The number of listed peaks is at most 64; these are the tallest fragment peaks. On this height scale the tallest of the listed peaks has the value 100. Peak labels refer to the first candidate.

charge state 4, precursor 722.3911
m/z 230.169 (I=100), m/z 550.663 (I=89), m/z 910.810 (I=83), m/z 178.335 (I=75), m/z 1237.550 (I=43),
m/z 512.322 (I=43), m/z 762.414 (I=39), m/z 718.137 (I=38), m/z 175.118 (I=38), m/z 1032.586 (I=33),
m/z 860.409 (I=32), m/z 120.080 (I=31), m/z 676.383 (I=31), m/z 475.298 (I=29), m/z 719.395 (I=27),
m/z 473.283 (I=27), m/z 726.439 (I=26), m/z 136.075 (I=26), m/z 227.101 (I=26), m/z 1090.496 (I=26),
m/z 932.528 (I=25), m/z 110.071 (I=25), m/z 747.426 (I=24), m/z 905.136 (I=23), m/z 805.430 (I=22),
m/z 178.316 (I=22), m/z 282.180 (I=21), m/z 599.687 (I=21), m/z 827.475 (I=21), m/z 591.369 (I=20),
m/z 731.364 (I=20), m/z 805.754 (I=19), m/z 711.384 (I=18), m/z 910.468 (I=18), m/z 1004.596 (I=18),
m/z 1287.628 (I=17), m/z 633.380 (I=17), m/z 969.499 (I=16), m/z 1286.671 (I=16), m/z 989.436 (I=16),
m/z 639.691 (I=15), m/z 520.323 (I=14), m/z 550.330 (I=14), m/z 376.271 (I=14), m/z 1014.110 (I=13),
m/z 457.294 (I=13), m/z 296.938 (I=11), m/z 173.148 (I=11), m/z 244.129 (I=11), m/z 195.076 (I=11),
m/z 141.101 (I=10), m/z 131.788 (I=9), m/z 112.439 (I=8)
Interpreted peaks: 175.118 is y1; 473.283 is y4; 731.364 is y6; 860.409 is y7; 989.436 is y8; 1090.496 is y9; 1237.550 is y10; 969.499 is y14(2+); 475.298 is b4(2+); 512.322 is b7(3+); 550.663 is b8(3+); 599.687 is b9(3+); 676.383 is b11(3+); 719.395 is b12(3+); 762.414 is b13(3+); 805.430 is b14(3+); 718.137 is precursor-17(4+); 120.080 is imm. F; 230.169 is tag ion
Sequence: [TMT6plex]-K[TMT6plex]TFNIK[TMT6plex]N[Deamidated]DFTEEEEAQVR [fair, 70%] / [TMT6plex]-K[TMT6plex]TFN[Deamidated]IK[TMT6plex]NDFTEEEEAQVR [speculative, 20%]
Protein: S-phase kinase-associated protein 1 (SKP1, P63208); Protein positions: 137-154; Protein's organism: Homo sapiens

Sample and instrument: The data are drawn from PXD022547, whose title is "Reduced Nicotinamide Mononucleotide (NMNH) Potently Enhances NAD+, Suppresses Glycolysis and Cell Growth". The sample material stems from Homo sapiens. Conditions of this sample: material: cultured cells. Peptides were produced with trypsin as the protease. Peptides were fragmented with HCD and the spectra were recorded on Orbitrap Fusion Lumos.